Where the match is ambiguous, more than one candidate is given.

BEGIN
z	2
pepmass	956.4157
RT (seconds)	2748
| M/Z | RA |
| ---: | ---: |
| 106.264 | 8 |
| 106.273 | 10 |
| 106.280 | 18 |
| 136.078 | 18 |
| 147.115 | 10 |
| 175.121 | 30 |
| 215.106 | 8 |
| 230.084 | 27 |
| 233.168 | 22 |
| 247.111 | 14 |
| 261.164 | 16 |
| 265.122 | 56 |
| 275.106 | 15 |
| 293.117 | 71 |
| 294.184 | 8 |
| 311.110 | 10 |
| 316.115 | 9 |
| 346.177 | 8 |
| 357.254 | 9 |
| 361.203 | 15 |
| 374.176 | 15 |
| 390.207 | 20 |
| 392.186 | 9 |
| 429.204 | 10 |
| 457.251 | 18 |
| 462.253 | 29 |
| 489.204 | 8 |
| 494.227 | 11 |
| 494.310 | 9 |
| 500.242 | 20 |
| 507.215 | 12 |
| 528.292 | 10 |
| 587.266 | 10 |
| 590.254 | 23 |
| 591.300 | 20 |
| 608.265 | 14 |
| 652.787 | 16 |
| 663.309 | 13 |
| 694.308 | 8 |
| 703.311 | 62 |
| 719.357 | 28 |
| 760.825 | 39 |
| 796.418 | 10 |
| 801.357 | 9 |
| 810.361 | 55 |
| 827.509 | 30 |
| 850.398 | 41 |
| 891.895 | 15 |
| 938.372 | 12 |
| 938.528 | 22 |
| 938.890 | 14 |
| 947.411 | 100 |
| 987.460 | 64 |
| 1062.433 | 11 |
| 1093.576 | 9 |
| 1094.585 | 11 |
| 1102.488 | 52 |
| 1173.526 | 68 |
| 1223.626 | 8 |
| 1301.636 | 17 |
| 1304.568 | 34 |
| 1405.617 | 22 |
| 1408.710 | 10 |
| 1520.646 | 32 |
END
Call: EYVDTMADHMQETWR (near certain, 99%)
Modified residues: none; Formula: C81H118N22O28S2; Monoisotopic mass: 1910.7927 Da; Precursor error: +12.6 ppm; Intensity explained: 70%; Source protein: Methionine--tRNA ligase (metG, A0AAW9JS14); Taxon: Carnobacterium maltaromaticum
Interpreted peaks: 136.078 immonium Y, 175.121 y1, 215.106 int. VD, 265.122 a2, 275.106 b2-H2O, 293.117 b2, 361.203 y2, 374.176 b3-H2O, 392.186 b3, 462.253 y3, 489.204 b4-H2O, 507.215 b4, 587.266 y9++, 590.254 b5-H2O, 591.300 y4, 608.265 b5, 652.787 y10++, 694.308 y11-H2O++, 703.311 y11++, 719.357 y5, 760.825 y12++, 801.357 y13-H2O++, 810.361 y13++, 850.398 y6, 891.895 y14++, 947.411 precursor-H2O++, 987.460 y7, 1062.433 b9, 1102.488 y8, 1173.526 y9, 1304.568 y10, 1405.617 y11, 1520.646 y12

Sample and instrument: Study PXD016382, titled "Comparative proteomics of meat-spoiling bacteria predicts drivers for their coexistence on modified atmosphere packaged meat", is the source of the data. Sample details: material: bacterial cells; medium: meat simulation medium; time: exponential growth phase. The peptides come from proteins digested with trypsin. Instrument used: Q Exactive HF-X. Fragmentation used: HCD.